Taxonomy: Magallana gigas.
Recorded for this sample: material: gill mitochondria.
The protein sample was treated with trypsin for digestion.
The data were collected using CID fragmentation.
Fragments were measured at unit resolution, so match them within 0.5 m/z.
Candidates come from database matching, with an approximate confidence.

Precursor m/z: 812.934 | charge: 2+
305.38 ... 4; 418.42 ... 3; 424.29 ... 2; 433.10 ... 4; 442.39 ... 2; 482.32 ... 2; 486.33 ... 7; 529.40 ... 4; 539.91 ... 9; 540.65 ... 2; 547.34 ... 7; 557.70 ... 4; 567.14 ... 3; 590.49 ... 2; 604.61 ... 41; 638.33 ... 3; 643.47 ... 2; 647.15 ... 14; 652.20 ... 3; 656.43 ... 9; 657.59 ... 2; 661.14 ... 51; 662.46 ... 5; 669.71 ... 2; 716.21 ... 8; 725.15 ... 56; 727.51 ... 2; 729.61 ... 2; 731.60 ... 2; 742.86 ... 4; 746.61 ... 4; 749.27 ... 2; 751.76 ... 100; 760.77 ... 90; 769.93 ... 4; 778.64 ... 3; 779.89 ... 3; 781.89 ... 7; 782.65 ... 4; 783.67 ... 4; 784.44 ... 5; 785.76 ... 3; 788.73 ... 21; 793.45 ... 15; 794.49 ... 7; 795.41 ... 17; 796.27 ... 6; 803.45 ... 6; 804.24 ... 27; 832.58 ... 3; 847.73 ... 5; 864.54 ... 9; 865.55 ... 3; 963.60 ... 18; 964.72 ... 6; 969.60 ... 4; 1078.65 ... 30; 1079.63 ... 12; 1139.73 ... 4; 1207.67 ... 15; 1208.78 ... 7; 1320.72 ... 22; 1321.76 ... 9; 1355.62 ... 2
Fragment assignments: y3 = 305.38; y4 = 418.42; b4 = 486.33; y5-H2O = 529.40; b10²⁺ = 539.91; y5 = 547.34; b11²⁺ = 604.61; b6-H2O = 638.33; b6 = 656.43; b6 iso1 = 657.59; b12²⁺ = 661.14; y6 = 662.46; b13²⁺ = 725.15; b14²⁺ = 760.77; b7 = 793.45; b7 iso1 = 794.49; parent-H2O²⁺ = 804.24; y8 = 832.58; b8 = 864.54; b8 iso1 = 865.55; b9 = 963.60; b9 iso1 = 964.72; y9 = 969.60; b10 = 1078.65; b10 iso1 = 1079.63; y11 = 1139.73; b11 = 1207.67; b11 iso1 = 1208.78; b12 = 1320.72; b12 iso1 = 1321.76
Peptide: LRSEGLHAVDEIKAS [99%]
Formula: C69H117N21O24; Neutral mass: 1623.853 Da